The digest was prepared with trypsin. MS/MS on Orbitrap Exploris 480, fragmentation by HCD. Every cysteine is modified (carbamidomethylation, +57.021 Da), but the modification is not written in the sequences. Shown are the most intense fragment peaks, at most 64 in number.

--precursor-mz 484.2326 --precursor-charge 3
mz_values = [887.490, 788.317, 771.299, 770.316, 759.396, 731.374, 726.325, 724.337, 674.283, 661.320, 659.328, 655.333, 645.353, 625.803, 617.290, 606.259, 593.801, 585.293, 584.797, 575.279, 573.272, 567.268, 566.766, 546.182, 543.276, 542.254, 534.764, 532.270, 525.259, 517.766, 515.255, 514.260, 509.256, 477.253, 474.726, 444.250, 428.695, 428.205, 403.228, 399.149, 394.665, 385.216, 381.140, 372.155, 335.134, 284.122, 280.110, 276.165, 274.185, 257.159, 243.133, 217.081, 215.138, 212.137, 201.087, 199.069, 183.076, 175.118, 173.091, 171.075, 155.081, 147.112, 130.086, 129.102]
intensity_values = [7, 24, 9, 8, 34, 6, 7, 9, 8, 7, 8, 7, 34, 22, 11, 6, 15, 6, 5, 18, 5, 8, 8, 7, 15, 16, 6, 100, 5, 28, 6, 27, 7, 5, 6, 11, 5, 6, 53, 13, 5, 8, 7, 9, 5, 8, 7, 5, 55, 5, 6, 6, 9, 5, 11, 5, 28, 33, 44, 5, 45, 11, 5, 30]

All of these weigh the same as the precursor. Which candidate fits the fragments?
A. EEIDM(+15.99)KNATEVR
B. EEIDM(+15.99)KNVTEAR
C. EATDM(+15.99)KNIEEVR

C, which is EATDM(+15.99)KNIEEVR. The counts of b and y ions that match are 4 for A, 2 for B and 13 for C.

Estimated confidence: 99%
Peak assignments: a2 (173.09), y1 (175.12), b2-H2O (183.08), int TD-H2O (199.07), b2 (201.09), int IE-CO (215.14), int TD (217.08), int IE (243.13), y2-NH3 (257.16), y2 (274.19), b3-H2O (284.12), y3-H2O (385.22), b7-H2O++ (394.67), b4-H2O (399.15), y3 (403.23), y7++ (444.25), y8-NH3++ (509.26), y4-H2O (514.26), y8++ (517.77), y4 (532.27), y9-CH4SO++ (543.28), b5-H2O (546.18), y9-NH3++ (566.77), y9-NH3++ M+1 (567.27), y9++ (575.28), y10-CH4SO++ (593.80), y10-NH3++ (617.29), y10++ (625.80), y5 (645.35), y11++ (661.32), b6-H2O (674.28), y6 (759.40), b7-H2O (788.32), y7 (887.49)